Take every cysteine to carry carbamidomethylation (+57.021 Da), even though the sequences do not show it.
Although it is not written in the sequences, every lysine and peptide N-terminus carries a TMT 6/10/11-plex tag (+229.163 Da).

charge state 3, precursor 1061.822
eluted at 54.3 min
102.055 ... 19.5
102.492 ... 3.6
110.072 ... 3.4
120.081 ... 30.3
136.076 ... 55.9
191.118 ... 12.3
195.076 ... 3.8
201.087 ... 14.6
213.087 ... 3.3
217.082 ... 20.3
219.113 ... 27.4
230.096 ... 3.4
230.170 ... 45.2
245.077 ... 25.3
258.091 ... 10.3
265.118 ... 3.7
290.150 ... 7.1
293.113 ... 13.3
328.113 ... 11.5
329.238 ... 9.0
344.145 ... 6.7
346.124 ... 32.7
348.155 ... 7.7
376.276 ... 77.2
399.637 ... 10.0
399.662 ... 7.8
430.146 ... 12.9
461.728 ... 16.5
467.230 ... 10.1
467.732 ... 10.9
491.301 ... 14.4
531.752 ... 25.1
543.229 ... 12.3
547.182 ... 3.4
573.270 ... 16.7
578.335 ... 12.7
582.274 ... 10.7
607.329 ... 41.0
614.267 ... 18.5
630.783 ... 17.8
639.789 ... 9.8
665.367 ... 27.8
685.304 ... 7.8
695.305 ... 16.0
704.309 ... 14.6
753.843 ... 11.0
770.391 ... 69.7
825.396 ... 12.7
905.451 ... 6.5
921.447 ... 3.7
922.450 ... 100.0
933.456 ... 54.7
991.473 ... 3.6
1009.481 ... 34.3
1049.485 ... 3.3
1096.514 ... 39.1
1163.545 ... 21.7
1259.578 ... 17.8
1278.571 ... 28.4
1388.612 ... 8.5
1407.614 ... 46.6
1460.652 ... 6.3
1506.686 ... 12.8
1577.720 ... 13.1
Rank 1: VYDYYETDEVAFAEYSSPCSSDK (0.99)
Modified residues: only the fixed ones
Chemical formula: C136[13C]8H205N27[15N]2O50S
Theoretical neutral mass: 3182.4320 Da
Share of listed intensity explained: 80%
Bonds covered: 19 of 22
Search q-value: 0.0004
Annotated peaks:
922.450  y_6
376.276  y_1
770.391  b_4
136.076  immonium Y
933.456  b_5
1407.614  b_9
230.170  intact tag
607.329  b_3
1096.514  y_8
1009.481  y_7
346.124  internal-ETD
120.081  immonium F
1278.571  b_8
665.367  y_4
219.113  internal-AF
245.077  internal-DE
1163.545  b_7
217.082  internal-TD
102.055  immonium E
1259.578  y_9
461.728  y_6^2
201.087  internal-AE
491.301  y_2
293.113  internal-YE
1577.720  b_11
1506.686  b_10
825.396  y_5
578.335  y_3
191.118  internal-AF-CO
328.113  internal-ETD-H2O
258.091  internal-PC
329.238  b_1
1388.612  y_10
348.155  internal-FAE
290.150  internal-AFA
344.145  internal-DEV
265.118  internal-YE-CO
991.473  y_7-H2O
230.096  internal-PC-CO
547.182  internal-PCSSD

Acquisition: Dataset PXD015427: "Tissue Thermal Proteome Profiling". Organism(s): Rattus norvegicus. The sample was digested using trypsin. Note that the data were acquired on Q Exactive with HCD fragmentation.